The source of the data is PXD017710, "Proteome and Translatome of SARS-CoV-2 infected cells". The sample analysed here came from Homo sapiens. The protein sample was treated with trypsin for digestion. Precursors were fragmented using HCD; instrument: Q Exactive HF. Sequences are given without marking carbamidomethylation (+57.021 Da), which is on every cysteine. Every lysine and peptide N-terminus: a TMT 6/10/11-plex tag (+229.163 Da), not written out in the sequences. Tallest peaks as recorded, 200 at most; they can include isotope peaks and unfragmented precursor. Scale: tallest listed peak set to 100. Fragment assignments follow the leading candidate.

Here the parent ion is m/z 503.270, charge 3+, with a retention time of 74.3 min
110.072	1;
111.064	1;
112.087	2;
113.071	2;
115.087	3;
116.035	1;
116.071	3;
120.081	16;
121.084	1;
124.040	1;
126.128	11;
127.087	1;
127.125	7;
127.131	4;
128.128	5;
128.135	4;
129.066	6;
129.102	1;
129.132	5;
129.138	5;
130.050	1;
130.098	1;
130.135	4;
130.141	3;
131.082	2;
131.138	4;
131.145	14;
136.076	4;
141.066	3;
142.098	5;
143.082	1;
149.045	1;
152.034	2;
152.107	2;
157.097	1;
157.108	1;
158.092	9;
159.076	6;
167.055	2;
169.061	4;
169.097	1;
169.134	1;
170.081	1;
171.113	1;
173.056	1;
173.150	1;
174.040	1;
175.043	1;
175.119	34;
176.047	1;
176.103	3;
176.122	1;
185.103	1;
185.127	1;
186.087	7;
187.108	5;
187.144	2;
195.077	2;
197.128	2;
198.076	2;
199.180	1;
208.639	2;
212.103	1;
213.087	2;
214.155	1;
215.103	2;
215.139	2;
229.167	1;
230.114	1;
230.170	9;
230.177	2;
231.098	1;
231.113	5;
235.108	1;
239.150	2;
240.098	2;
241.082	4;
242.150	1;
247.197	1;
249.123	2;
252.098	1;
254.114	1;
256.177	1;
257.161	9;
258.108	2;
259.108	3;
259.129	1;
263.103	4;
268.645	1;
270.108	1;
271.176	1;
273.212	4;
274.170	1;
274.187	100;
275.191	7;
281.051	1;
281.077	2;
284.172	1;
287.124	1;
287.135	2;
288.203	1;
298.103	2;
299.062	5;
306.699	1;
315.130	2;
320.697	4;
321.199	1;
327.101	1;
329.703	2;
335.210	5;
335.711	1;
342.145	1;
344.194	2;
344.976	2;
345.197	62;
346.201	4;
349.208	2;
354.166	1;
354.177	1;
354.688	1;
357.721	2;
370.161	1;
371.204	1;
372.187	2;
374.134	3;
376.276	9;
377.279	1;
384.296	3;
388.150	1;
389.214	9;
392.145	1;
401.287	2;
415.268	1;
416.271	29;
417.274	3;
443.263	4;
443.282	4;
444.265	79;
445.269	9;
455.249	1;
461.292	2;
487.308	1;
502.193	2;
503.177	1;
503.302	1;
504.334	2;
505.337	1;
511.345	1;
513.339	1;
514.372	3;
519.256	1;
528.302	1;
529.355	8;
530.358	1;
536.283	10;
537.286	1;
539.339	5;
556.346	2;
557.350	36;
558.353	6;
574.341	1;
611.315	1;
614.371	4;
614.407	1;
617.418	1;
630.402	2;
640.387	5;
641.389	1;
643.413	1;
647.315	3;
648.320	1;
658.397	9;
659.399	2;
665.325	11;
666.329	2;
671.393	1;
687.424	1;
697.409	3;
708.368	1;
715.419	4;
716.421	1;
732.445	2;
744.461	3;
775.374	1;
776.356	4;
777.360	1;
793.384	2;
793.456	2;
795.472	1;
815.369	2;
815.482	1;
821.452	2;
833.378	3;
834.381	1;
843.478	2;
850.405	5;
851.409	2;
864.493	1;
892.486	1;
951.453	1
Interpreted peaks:
ion	m/z
y1 +R	175.119
y2 +V	274.187
y3 +D	389.214
y4 +F	536.283
y4^2+	268.645
y5 +E	665.325
y6 +Q	793.384
y7 +G	850.405
y8 +T	951.453
b1 +D	345.197
b2 +V	444.265
b3 +L	557.350
b4 +T	658.397
b5 +G	715.419
b6 +Q	843.478
y1-H2O	157.108
y1-NH3	158.092
y2-H2O	256.177
y2-NH3	257.161
y3-H2O	371.204
y3-NH3	372.187
y4-NH3	519.256
y5-H2O	647.315
y6-H2O	775.374
y6-NH3	776.356
y7-NH3	833.378
b3-H2O	539.339
b4-H2O	640.387
b5-H2O	697.409
a2	416.271
a3	529.355
a4	630.402
a5	687.424
a6	815.482
int TG-CO	131.082
int TG-H2O	141.066
int TG	159.076
int GQ	186.087
int DV-CO	187.108
int LT-CO	187.144
int LT-H2O	197.128
int DV	215.103
int LT	215.139
int QE-CO	230.114
int FD-CO	235.108
int QE-H2O	240.098
int QE	258.108
int FD	263.103
int TGQ	287.135
int GQE	315.130
int EFD-H2O	374.134
int EFD	392.145
R-NH3 immonium	112.087
F immonium	120.081
tag ion	230.170
tag reporter	126.128
tag reporter	127.125
tag reporter	127.131
tag reporter	128.128
tag reporter	128.135
tag reporter	129.132
tag reporter	129.138
tag reporter	130.135
tag reporter	130.141
tag reporter	131.138
tag reporter	131.145
F immonium 13C	121.084
y1 13C	176.122
y2 13C	275.191
b1 13C	346.201
a2 13C	417.274
b2 13C	445.269
a3 13C	530.358
y4 13C	537.286
b3 13C	558.353
b4-H2O 13C	641.389
y5-H2O 13C	648.320
b4 13C	659.399
y5 13C	666.329
b5 13C	716.421
y6-NH3 13C	777.360
y7-NH3 13C	834.381
y7 13C	851.409
What it could be: {"DVLTGQEFDVR": 0.99}
Modified residues: only the fixed ones | Monoisotopic mass: 1506.7881 Da | Explained intensity: 76% | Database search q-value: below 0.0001 | From protein: Glycerol-3-phosphate dehydrogenase, mitochondrial (GPD2, P43304) | Position in protein: 272-282 | Measured neutral mass: 1506.788 Da